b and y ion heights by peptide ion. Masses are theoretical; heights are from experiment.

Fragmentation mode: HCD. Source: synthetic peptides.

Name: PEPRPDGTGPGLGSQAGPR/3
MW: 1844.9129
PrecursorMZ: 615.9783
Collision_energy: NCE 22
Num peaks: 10
227.103 4 b2
470.254 4 y10(2+)
498.765 1 y11(2+)
531.254 2 b11(2+)
587.796 5 b12(2+)
615.321 7 y6
616.307 100 b13(2+)
672.342 7 y7
810.416 13 y17(2+)
907.427 2 b9

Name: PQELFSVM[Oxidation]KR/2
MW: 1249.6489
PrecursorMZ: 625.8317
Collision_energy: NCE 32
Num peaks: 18
175.119 22 y1
226.119 100 b2
303.214 6 y2
355.161 76 b3
392.213 3 y6(2+)
448.755 3 y7(2+)
450.249 9 y3
468.245 29 b4
513.276 5 y8(2+)
549.318 9 y4
577.305 21 y9(2+)
615.314 6 b5
636.350 46 y5
783.418 63 y6
896.502 42 y7
1025.545 79 y8
1076.544 1 b9
1153.603 15 y9

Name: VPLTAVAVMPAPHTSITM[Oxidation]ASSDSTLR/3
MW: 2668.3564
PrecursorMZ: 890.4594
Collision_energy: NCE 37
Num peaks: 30
175.119 36 y1
197.128 100 b2
288.203 5 y2
296.158 5 y5(2+)
310.213 36 b3
389.251 8 y3
411.260 21 b4
476.283 82 y4
482.297 49 b5
581.366 8 b6
591.310 13 y5
652.403 23 b7
678.342 13 y6
751.471 8 b8
761.862 10 y14(2+)
765.374 23 y7
810.388 38 y15(2+)
836.411 28 y8
894.433 28 y17(2+)
959.953 13 y18(2+)
983.446 8 y9
1045.006 5 y20(2+)
1084.494 21 y10
1180.583 5 y23(2+)
1197.578 5 y11
1284.610 13 y12
1385.658 21 y13
1522.717 5 y14
1619.769 8 y15
1787.859 10 y17

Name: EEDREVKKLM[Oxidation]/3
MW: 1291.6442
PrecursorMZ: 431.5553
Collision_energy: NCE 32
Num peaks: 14
166.053 87 y1
268.167 6 y4(2+)
279.137 54 y2
317.701 43 y5(2+)
407.232 76 y3
460.273 37 y7(2+)
507.764 9 b8(2+)
517.787 66 y8(2+)
530.221 21 b4
535.327 100 y4
564.306 54 b9(2+)
582.308 60 y9(2+)
634.396 10 y5
659.263 27 b5

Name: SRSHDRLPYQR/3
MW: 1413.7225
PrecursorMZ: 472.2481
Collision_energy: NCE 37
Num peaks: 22
175.119 58 y1
234.619 4 b4(2+)
244.140 7 b2
282.150 17 y4(2+)
292.133 18 b5(2+)
303.178 11 y2
331.172 4 b3
370.183 44 b6(2+)
416.743 55 y6(2+)
426.725 17 b7(2+)
466.241 29 y3
468.231 16 b4
474.257 18 y7(2+)
475.252 9 b8(2+)
542.786 49 y8(2+)
556.783 25 b9(2+)
563.294 100 y4
583.258 42 b5
586.302 50 y9(2+)
620.813 9 b10(2+)
676.378 36 y5
852.443 4 b7

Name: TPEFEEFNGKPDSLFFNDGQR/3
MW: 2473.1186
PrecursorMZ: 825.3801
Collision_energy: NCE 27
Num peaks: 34
175.119 5 y1
199.108 38 b2
328.150 36 b3
360.199 46 y3
442.206 5 y7(2+)
475.219 26 b4
589.269 28 y5
590.269 8 b10(2+)
604.261 21 b5
648.304 56 y11(2+)
696.309 10 b12(2+)
712.352 8 y12(2+)
733.304 21 b6
736.337 56 y6
740.863 18 y13(2+)
796.367 8 b14(2+)
797.884 18 y14(2+)
869.902 5 b15(2+)
871.418 28 y15(2+)
880.372 10 b7
883.406 62 y7
935.940 31 y16(2+)
994.415 10 b8
996.490 10 y8
1000.461 44 y17(2+)
1051.437 10 b9
1057.971 3 b18(2+)
1073.995 56 y18(2+)
1083.522 26 y9
1138.516 33 y19(2+)
1179.532 10 b10
1187.043 5 y20(2+)
1198.549 10 y10
1295.601 100 y11

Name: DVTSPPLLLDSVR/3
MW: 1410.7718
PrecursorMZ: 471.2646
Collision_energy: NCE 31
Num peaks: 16
175.119 24 y1
215.103 6 b2
274.187 6 y2
295.169 6 y5(2+)
316.150 3 b3
361.219 49 y3
476.246 100 y4
500.235 5 b5
505.306 8 y9(2+)
589.330 79 y5
597.288 6 b6
702.414 23 y6
710.372 11 b7
815.499 6 y7
823.456 2 b8
912.551 19 y8

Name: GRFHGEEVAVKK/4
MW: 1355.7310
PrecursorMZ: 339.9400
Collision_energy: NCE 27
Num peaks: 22
147.113 8 y1
187.642 4 y3(2+)
214.130 2 b2
223.160 4 y4(2+)
249.632 7 b4(2+)
272.694 2 y5(2+)
275.208 20 y2
278.143 7 b5(2+)
342.664 37 b6(2+)
361.198 2 b3
374.276 15 y3
407.186 100 b7(2+)
430.248 4 y8(2+)
445.313 20 y4
456.720 20 b8(2+)
492.238 7 b9(2+)
498.257 8 b4
544.382 3 y5
555.279 3 b5
673.424 4 y6
684.321 6 b6
813.364 11 b7

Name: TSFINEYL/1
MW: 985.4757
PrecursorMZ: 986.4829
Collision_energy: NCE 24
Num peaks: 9
295.165 13 y2
336.155 40 b3
449.239 23 b4
538.251 31 y4
563.282 26 b5
651.335 11 y5
692.325 100 b6
798.403 16 y6
855.388 86 b7

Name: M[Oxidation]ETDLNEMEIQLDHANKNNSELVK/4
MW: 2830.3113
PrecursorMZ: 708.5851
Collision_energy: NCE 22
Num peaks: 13
277.085 20 b2
627.333 40 y11(2+)
661.670 20 y17(3+)
684.847 20 y12(2+)
741.389 40 y13(2+)
742.699 20 y19(3+)
805.418 60 y14(2+)
818.736 20 y21(3+)
849.329 40 b7
852.418 100 y22(3+)
861.960 60 y15(2+)
926.482 60 y16(2+)
992.002 40 y17(2+)